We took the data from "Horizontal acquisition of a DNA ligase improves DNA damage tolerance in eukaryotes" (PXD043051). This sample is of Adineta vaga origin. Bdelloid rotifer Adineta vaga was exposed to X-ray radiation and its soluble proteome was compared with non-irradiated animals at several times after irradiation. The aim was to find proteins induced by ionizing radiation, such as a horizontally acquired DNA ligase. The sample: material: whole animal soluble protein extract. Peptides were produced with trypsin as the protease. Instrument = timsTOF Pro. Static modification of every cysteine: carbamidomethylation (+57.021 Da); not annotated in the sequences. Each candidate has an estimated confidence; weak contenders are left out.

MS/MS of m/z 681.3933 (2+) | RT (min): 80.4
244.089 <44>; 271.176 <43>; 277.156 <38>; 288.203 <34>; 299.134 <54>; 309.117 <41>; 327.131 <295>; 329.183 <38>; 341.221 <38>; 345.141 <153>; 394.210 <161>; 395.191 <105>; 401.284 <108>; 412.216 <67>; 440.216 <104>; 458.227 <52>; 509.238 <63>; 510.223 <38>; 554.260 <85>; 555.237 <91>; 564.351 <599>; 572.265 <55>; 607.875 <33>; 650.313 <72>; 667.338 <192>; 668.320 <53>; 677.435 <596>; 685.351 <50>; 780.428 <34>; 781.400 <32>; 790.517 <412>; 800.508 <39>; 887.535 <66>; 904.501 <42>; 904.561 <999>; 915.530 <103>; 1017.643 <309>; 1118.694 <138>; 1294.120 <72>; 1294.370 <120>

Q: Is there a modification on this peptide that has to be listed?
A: None to report.

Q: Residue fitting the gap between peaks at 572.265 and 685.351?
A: The interval measures 113.086 and matches leucine or isoleucine (L/I), residue mass 113.084.

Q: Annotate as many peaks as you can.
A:
244.089 b2
271.176 y2-NH3
277.156 internal IY
288.203 y2
327.131 b3-H2O
329.183 internal NTI
341.221 internal INL
345.141 b3
401.284 y3
440.216 b4-H2O
458.227 b4
554.260 b5-H2O
555.237 b5-NH3
564.351 y4
572.265 b5
667.338 b6-H2O
668.320 b6-NH3
677.435 y5
685.351 b6
780.428 b7-H2O
781.400 b7-NH3
790.517 y6
887.535 y7-NH3
904.561 y7
1017.643 y8
1118.694 y9

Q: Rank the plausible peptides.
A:
1. ENTINLIYILR, 0.99

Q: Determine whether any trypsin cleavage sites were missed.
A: Zero.

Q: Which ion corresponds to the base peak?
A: Ion y7 is the peak at m/z 904.561: the last 7 residues (NLIYILR), charge 1+.